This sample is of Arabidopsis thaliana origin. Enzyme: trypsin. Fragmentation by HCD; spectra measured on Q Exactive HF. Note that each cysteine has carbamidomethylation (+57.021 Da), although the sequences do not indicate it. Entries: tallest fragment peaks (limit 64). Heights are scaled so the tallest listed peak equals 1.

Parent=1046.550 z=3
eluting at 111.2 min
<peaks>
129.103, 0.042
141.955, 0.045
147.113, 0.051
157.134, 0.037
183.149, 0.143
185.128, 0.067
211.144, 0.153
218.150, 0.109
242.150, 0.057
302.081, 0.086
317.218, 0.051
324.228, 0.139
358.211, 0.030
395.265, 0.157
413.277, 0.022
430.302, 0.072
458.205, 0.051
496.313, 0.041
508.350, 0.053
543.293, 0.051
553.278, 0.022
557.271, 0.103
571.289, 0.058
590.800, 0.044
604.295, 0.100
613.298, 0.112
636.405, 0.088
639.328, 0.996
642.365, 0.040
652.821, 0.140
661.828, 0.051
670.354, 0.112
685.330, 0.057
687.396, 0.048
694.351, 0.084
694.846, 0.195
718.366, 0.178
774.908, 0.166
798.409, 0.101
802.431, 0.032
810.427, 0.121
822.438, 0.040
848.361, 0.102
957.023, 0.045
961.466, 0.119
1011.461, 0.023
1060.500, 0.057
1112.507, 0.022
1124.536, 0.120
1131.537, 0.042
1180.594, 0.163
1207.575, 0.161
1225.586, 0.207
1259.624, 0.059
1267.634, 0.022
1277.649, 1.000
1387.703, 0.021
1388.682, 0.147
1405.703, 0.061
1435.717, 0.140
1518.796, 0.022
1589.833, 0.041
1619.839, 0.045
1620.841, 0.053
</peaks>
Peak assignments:
mz,ion
147.11,y1
218.15,y2
317.22,y3
430.30,y4
687.40,y7
802.43,y8
1180.59,y12
590.80,y12^2+
1277.65,y13
639.33,y13^2+
1405.70,y14
1518.80,y15
1589.83,y16
957.02,y19^2+
211.14,b2
571.29,b5
670.35,b6
798.41,b7
961.47,b8
1124.54,b9
1225.59,b10
1435.72,b12
1619.84,b14
129.10,y1-18
413.28,y4-17
1259.62,y13-18
1387.70,y14-18
1388.68,y14-17
694.35,y14-18^2+
694.85,y14-17^2+
553.28,b5-18
1207.58,b10-18
183.15,a2
543.29,a5
157.13,internal-LA-28
185.13,internal-LA
242.15,internal-IQ
324.23,internal-PLL
395.27,internal-PLLA
458.21,internal-PSSW
508.35,internal-PLLAI
557.27,internal-PSSWV
636.41,internal-PLLAIQ
685.33,internal-PSSWVQ
1620.84,b14 13C
Suggested sequence: IPSSWVQYYTPLLAIQPPSGHDAADIVAK, 0.75; else PISSWVQYYTPLLAIQPPSGHDAADIVAK, 0.20
Neutral mass: 3136.628 Da